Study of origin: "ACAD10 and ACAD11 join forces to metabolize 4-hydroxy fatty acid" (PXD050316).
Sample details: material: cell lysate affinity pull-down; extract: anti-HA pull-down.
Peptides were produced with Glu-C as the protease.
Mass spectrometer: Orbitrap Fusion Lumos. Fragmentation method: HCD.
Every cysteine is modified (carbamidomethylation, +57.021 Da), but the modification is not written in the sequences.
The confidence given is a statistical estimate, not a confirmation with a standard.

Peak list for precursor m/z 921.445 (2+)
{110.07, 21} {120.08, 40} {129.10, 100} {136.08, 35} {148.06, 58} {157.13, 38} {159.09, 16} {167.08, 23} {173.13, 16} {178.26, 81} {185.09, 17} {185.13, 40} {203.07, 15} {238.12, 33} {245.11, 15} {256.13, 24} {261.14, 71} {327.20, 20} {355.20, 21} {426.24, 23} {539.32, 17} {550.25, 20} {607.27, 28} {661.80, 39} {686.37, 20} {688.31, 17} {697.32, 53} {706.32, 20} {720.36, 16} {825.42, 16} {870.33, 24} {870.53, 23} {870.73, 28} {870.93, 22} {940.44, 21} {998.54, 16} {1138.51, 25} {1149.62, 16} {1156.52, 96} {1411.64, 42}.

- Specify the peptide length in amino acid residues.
  Residues: 17.

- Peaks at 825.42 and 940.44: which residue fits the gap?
  Observed difference: 115.02. Matching residue: aspartate (D). Residue mass: 115.03.

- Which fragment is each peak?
  m/z 148.06: y1
m/z 261.14: y2
m/z 686.37: y7
m/z 203.07: b2
m/z 550.25: b5
m/z 825.42: b7
m/z 940.44: b8
m/z 1156.52: b10
m/z 1411.64: b13
m/z 706.32: b13²⁺
m/z 1138.51: b10-H2O
m/z 661.80: b12-H2O²⁺
m/z 697.32: b13-H2O²⁺
m/z 157.13: int AL-CO
m/z 167.08: int PS-H2O
m/z 185.09: int PS
m/z 185.13: int AL
m/z 238.12: int PSA-H2O
m/z 256.13: int PSA
m/z 355.20: int PSAV
m/z 426.24: int PSAVA
m/z 539.32: int PSAVAL
m/z 120.08: F immonium

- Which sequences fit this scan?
  SDSFLKFDSEPSAVALE [99%]

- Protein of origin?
  Protein SON (SON, P18583), residues 152 to 168.

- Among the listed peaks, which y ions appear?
  y1, y2 and y7.

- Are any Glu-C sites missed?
  Count: 0.